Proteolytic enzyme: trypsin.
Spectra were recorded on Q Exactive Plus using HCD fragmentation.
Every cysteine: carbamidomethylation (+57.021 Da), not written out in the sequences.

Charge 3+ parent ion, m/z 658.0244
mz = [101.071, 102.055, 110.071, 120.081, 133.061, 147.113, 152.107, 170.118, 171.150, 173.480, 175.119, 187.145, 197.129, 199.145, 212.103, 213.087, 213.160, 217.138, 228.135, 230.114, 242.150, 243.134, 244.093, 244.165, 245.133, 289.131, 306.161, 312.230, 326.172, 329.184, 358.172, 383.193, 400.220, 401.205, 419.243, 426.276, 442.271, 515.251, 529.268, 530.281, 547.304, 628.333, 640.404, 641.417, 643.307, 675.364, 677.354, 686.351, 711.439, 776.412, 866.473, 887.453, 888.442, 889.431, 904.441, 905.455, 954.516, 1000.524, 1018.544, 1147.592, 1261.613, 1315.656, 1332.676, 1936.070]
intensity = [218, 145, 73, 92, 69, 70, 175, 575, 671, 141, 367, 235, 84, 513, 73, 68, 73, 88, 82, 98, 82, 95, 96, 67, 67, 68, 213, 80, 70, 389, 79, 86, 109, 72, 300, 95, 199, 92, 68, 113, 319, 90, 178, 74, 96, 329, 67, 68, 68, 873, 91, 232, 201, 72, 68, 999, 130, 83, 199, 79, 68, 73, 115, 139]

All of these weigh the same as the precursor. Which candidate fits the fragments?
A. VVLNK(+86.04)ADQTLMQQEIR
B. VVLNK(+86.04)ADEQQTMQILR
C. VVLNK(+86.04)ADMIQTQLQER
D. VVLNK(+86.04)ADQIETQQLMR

Choose D, VVLNK(+86.04)ADQIETQQLMR.

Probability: 90%
Matched peaks: 175.119 = y1 +R; 306.161 = y2 +M; 419.243 = y3 +L; 547.304 = y4 +Q; 675.364 = y5 +Q; 776.412 = y6 +T; 905.455 = y7 +E; 1018.544 = y8 +I; 1261.613 = y10 +DQ; 1332.676 = y11 +A; 887.453 = y14^2 +LNK(+86.04); 199.145 = b2 +VV; 312.230 = b3 +L; 426.276 = b4 +N; 640.404 = b5 +K(+86.04); 711.439 = b6 +A; 954.516 = b8 +DQ; 289.131 = y2-NH3; 530.281 = y4-NH3; 888.442 = y7-NH3; 1000.524 = y8-H2O; 1315.656 = y11-NH3; 171.150 = a2; 212.103 = int TQ-H2O; 213.160 = int VL; 217.138 = int LM-CO; 228.135 = int LN; 230.114 = int TQ; 242.150 = int QI; 243.134 = int IE; 244.093 = int DQ; 245.133 = int LM; 329.184 = int NK(+86.04); 358.172 = int TQQ; 400.220 = int NK(+86.04)A; 401.205 = int K(+86.04)AD; 442.271 = int LNK(+86.04); 515.251 = int NK(+86.04)AD; 101.071 = Q immonium; 102.055 = E immonium